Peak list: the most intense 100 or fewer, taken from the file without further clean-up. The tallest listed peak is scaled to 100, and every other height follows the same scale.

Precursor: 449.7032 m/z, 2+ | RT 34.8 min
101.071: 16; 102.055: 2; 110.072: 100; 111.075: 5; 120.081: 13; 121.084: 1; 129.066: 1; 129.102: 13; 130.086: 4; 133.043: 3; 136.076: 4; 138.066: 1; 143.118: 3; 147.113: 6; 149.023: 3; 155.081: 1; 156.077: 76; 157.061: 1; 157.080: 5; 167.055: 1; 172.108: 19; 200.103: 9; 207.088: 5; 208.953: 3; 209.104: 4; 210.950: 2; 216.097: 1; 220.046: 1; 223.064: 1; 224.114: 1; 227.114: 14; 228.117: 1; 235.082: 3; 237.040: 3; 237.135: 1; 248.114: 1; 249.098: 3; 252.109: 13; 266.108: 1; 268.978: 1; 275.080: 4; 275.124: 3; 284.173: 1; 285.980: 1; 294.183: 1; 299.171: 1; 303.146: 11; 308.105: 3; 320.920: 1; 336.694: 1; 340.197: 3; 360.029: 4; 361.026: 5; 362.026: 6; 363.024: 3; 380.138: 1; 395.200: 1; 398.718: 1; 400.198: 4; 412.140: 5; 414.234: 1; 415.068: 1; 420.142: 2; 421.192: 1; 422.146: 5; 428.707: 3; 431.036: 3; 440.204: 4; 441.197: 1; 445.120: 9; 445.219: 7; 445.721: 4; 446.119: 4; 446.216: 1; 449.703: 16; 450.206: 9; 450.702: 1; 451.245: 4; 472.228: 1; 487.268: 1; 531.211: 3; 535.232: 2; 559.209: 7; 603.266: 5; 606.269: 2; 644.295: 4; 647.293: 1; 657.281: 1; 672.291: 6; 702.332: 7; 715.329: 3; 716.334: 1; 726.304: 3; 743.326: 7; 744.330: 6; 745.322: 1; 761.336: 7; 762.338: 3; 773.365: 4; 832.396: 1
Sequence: HNC[Carbamidomethyl]FLAH
Probability correct: 0.99
Molecular formula: C39H55N13O10S
Precursor error: +0.3 ppm
Matched intensity: 61%
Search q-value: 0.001
Species: Homo sapiens
Measured neutral mass: 897.392 Da
Specificity: one end was not made by the enzyme
Order not shown by the fragments: none
Annotated peaks: [(110.072, "imm(H)"), (111.075, "imm(H) isotope"), (120.081, "imm(F)"), (121.084, "imm(F) isotope"), (133.043, "imm(C(cam))"), (138.066, "y_1-H2O"), (156.077, "y_1"), (157.080, "y_1 isotope"), (209.104, "y_2-H2O"), (224.114, "a_2"), (227.114, "y_2"), (228.117, "y_2 isotope"), (235.082, "b_2-NH3"), (252.109, "b_2"), (275.080, "int NC[Carbamidomethyl]"), (308.105, "int C[Carbamidomethyl]F"), (340.197, "y_3"), (412.140, "b_3"), (421.192, "int C[Carbamidomethyl]FL"), (422.146, "int NC[Carbamidomethyl]F"), (449.703, "precursor++"), (450.206, "precursor++ isotope"), (487.268, "y_4"), (531.211, "a_4"), (535.232, "int NC[Carbamidomethyl]FL"), (559.209, "b_4"), (644.295, "a_5"), (647.293, "y_5"), (672.291, "b_5"), (715.329, "a_6"), (716.334, "a_6 isotope"), (726.304, "b_6-NH3"), (743.326, "b_6"), (744.330, "b_6 isotope"), (761.336, "y_6"), (762.338, "y_6 isotope")]

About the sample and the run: Origin (species): Homo sapiens. Digestion protease: trypsin. Precursors were fragmented using HCD; instrument: Q Exactive.